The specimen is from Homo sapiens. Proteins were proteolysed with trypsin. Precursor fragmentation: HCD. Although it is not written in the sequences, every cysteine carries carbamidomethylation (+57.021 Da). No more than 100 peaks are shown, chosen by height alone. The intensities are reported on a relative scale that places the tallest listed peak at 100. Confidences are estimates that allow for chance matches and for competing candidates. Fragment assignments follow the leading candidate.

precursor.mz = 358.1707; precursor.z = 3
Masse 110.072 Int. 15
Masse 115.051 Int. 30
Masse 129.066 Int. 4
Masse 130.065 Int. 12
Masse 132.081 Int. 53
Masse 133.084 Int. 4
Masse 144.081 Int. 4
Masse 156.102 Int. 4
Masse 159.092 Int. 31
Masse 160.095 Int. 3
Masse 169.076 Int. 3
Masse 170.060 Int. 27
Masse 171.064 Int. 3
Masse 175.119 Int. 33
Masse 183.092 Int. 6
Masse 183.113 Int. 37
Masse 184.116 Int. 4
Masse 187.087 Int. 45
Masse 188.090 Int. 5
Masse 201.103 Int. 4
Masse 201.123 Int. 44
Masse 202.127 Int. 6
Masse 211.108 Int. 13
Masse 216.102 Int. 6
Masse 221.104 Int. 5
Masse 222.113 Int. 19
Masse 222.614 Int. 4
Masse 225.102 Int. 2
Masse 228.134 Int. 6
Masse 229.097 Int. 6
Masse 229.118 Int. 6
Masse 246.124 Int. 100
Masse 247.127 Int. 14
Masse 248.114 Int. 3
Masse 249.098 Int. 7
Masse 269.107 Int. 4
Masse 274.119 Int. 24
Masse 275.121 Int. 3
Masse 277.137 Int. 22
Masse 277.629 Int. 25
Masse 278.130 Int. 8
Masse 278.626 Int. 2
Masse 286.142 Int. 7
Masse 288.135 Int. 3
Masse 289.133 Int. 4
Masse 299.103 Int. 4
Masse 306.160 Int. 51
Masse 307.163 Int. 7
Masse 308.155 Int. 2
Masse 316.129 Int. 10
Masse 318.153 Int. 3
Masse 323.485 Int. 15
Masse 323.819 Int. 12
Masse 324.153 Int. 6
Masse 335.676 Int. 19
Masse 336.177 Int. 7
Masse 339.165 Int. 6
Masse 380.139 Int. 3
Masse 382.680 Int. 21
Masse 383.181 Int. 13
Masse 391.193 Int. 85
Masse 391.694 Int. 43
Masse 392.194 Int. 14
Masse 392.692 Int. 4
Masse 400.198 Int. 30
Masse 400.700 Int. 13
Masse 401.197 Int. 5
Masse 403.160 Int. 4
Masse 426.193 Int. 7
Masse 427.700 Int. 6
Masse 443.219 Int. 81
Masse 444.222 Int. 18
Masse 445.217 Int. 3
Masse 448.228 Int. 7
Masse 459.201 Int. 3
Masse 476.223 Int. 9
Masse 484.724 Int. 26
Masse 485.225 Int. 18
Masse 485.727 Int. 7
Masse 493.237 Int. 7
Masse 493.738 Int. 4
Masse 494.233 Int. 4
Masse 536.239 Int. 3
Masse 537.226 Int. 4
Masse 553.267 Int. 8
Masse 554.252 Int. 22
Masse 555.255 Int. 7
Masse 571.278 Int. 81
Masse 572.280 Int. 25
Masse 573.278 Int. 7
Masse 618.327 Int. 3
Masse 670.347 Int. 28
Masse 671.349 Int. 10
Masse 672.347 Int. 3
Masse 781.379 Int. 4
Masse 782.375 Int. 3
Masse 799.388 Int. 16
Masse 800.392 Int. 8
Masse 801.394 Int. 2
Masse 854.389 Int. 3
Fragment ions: y1 (175.12); y2 (306.16); y3 (443.22); y3^2 (222.11); y4 (571.28); y4^2 (286.14); y5 (670.35); y5^2 (335.68); y6 (799.39); y6^2 (400.20); y7^2 (493.24); b2 (274.12); b3 (403.16); y2-NH3 (289.13); y3-NH3 (426.19); y4-H2O (553.27); y4-NH3 (554.25); y4-NH3^2 (277.63); y6-H2O (781.38); y6-H2O^2 (391.19); y7-NH3^2 (484.72); a2 (246.12); internal-EV-CO (201.12); internal-EV-H2O (211.11); internal-VQ (228.13); internal-EV (229.12); internal-HM (269.11); internal-WE-CO (288.14); internal-WE (316.13); internal-EVQH (494.23); Imm-H (110.07); Imm-W (159.09); Imm-W+i (160.10); internal-EV-CO+i (202.13); y3^2+i (222.61); a2+i (247.13); b2+i (275.12); y4-NH3^2+i (278.13); y2+i (307.16); y5^2+i (336.18); y6-H2O^2+i (391.69); y6-H2O^2+2i (392.19); y6^2+i (400.70); y3+i (444.22); y7-NH3^2+i (485.23); y7-NH3^2+2i (485.73); y7^2+i (493.74); y4-NH3+i (555.26); y4+i (572.28); y4+2i (573.28); y5+i (671.35); y5+2i (672.35); y6-H2O+i (782.38); y6+i (800.39); y6+2i (801.39)
Peptide candidates: {"SWEVQHMR": "secure, 99%"}
Molecular formula: C46H69N15O13S
Calculated monoisotopic mass: 1071.4920 Da
Protein: Protein transport protein Sec31B (SEC31B, Q9NQW1)
Observed mass: 1071.490 Da